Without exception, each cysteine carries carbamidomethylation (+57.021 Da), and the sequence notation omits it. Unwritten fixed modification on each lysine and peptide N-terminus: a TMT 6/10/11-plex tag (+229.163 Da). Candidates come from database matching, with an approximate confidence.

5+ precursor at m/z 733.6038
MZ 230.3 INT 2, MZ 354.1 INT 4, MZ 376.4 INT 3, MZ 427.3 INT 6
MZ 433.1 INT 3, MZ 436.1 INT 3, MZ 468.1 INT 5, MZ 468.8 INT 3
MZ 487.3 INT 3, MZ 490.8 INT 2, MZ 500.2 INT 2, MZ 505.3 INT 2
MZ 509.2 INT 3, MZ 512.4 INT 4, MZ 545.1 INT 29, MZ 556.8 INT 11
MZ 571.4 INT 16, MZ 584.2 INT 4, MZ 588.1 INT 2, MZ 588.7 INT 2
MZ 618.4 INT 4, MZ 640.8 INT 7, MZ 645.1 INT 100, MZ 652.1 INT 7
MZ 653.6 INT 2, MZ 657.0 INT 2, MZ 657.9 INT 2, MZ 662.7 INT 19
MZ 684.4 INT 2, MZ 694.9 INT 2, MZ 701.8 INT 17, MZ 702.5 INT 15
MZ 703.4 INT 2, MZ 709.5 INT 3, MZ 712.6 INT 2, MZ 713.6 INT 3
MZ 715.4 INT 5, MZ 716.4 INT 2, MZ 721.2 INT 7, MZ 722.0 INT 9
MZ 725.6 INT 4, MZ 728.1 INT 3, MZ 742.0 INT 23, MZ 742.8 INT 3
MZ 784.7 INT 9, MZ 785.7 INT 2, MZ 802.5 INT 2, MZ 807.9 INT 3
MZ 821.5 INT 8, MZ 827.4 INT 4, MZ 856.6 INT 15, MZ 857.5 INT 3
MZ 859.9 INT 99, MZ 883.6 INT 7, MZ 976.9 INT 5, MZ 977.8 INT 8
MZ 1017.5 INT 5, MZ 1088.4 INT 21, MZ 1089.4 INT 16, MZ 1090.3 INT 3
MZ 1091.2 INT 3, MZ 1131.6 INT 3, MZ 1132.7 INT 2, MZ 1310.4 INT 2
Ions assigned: 376.4 [y1]; 487.3 [b2]; 545.1 [b8^2]; 571.4 [y14^3]; 701.8 [y11^2]; 715.4 [b4]; 716.4 [b4 M+1]; 742.0 [y17^3]; 784.7 [y18^3]; 802.5 [b5]; 821.5 [y19-H2O^3 or y19-NH3^3]; 856.6 [y14^2]; 859.9 [y20^3]; 1017.5 [b7]; 1088.4 [b8]; 1089.4 [b8 M+1]; 1131.6 [b17^2]
Call: QELDSSQAPQQPGKPPDPGRPPQHGLSK
Estimated confidence: near certain, 99%
Modifications: only the fixed ones
Chemical formula: C151[13C]12H262N43[15N]3O49
Error: +2.4 ppm
Explained intensity: 48%
Backbone bonds with an ion: 10 of 27

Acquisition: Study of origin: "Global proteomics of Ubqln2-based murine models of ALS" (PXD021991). Organisms in this study: Homo sapiens and Mus musculus. Conditions of this sample: material: hippocampus; tmt channels: Ubqln2 knockout and wild type littermates mixed; method: TMT10-plex SPS-MS3, Orbitrap Fusion; fraction: 3. Digestion of the proteins employed trypsin. MS2 fragmentation method: CID. Low-resolution MS/MS; allow 0.5 m/z on fragment masses.